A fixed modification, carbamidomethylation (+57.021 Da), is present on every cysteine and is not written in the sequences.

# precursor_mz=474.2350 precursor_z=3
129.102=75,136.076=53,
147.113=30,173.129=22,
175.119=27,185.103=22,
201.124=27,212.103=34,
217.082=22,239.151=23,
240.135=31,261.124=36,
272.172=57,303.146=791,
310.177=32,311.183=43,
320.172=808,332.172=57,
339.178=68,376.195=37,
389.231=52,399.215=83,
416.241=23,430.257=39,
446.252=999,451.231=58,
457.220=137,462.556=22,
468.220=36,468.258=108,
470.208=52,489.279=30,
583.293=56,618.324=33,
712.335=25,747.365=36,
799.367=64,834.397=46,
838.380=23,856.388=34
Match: KQPNPGSELCYK, probability 0.90
PTMs: only the fixed ones
Monoisotopic mass: 1419.6816 Da
Precursor mass error: +1.1 ppm
Matched intensity: 16%
Source protein: Tubulin tyrosine ligase-like family, member 12 (Ttll12, G3HXU0)
Protein positions: 100-111
Organism: Cricetulus griseus
Measured neutral mass: 1419.683 Da
Order not shown by the fragments: K1-N4
Annotated peaks:
129.10 y1-H2O
136.08 immonium Y
147.11 y1
239.15 b2-H2O
240.14 b2-NH3
310.18 y2
451.23 b4-NH3
468.22 y8-H2O^2+
468.26 b4
470.21 y3
583.29 y4
712.34 y5
799.37 y6
838.38 y7-H2O
856.39 y7
Apparently also in the isolation window: LSEELSGGR (2+, m/z 474.24): y1 175.12, b2 201.12, y4 376.20, y5 489.28, y6 618.32, y7 747.37, y8 834.40

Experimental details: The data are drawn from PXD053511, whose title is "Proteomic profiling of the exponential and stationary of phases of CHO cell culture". Source organism: Cricetulus griseus. The sample: strain: CHO-K1GS (non-antibody producing); material: cell pellet; medium: CD FortiCHO with 4 mM L-glutamine; treatment: cycloheximide before harvest; dose: 100 µg/ml for 5 min; time: 96 h (exponential phase). Peptides were generated by digestion with trypsin. Fragmentation was carried out by HCD, with Orbitrap Eclipse as the instrument.